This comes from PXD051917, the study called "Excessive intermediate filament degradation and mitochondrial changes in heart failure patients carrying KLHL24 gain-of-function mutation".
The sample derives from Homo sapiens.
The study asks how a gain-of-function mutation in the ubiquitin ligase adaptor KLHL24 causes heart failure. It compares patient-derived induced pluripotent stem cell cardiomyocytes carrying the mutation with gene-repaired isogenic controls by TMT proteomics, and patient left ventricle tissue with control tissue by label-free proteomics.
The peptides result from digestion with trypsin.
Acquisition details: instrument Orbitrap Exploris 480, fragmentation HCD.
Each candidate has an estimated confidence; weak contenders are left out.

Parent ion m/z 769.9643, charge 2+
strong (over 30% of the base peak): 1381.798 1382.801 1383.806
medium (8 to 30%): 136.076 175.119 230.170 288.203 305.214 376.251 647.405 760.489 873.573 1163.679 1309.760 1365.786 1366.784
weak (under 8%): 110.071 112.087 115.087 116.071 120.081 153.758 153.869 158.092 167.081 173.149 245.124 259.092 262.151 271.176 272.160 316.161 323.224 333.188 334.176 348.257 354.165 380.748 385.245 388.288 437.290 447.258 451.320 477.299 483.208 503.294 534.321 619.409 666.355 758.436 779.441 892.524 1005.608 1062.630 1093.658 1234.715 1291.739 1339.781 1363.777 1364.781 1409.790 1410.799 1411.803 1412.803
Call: [+304.2071]-ATGILLYGLASR
Assignment confidence: confident, 99%
Modifications: a TMTpro tag on the N-terminus | Error: -0.8 ppm | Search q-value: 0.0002 | Source protein: Glutamine--tRNA ligase (QARS1, P47897) | Organism: Homo sapiens | Precursor neutral mass: 1537.914 Da
Identified fragments:
175.119 y1
262.151 y2
333.188 y3
503.294 y5
666.355 y6
779.441 y7
892.524 y8
1005.608 y9
1062.630 y10
1163.679 y11
376.251 b1
477.299 b2
534.321 b3
647.405 b4
760.489 b5
873.573 b6
1093.658 b8
158.092 y1-NH3
245.124 y2-NH3
316.161 y3-NH3
348.257 a1
619.409 a4
272.160 TGI internal
334.176 LYG internal
385.245 TGIL internal
447.258 LLYG internal
112.087 Imm-R-NH3
136.076 Imm-Y
305.214 cleaved tag